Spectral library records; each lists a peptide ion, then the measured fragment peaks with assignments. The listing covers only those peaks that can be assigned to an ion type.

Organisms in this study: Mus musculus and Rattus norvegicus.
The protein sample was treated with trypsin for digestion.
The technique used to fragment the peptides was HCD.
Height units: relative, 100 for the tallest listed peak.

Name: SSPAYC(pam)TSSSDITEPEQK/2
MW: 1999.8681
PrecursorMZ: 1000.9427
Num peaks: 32
136.076 6 Imm-Y
141.102 8 internal-PA-28
147.113 3 y1
169.097 28 internal-PA
254.113 9 b3-18
256.129 3 internal-SPA
257.161 5 y2-18
258.144 8 y2-17
272.123 5 b3
275.171 11 y2
310.121 3 internal-YC(pam)-28
315.166 4 a4
325.150 7 b4-18
332.160 19 internal-PAY
338.115 4 internal-YC(pam)
343.161 19 b4
355.160 10 internal-PEQ
484.237 4 y4-17
488.213 9 b5-18
501.265 100 y4
612.296 6 y5-18
630.306 9 y5
731.354 18 y6
844.439 9 y7
913.906 25 y16^2
959.468 6 y8
1046.497 10 y9
1133.526 13 y10
1220.560 21 y11
1321.608 26 y12
1495.654 24 y13
1658.707 6 y14
Confidence: fairly confident, 90%